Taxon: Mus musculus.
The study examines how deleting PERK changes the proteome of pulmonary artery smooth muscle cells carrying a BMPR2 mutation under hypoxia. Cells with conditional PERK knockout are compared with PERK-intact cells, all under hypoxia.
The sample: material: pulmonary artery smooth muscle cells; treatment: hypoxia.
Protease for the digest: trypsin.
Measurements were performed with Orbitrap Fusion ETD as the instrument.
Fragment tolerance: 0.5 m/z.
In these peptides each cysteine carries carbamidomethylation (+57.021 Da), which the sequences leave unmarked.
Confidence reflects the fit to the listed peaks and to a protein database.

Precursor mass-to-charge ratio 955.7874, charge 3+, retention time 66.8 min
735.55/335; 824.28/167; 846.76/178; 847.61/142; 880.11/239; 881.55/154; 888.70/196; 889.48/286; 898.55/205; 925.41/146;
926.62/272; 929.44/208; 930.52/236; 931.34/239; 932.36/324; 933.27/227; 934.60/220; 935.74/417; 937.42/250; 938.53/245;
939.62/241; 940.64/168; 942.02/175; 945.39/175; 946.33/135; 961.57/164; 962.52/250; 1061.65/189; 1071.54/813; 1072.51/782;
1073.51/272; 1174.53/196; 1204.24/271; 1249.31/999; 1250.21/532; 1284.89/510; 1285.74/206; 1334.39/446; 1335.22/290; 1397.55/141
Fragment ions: 1071.54 -> y9, 735.55 -> y13^2, 932.36 -> b7, 1061.65 -> b8, 937.42 -> b16-H2O^2, 933.27 -> b7 isotope
Assignment: WSDWTQKEFSTPETAPSQALDVWR
Certainty: 0.60
Measured neutral mass: 2864.340 Da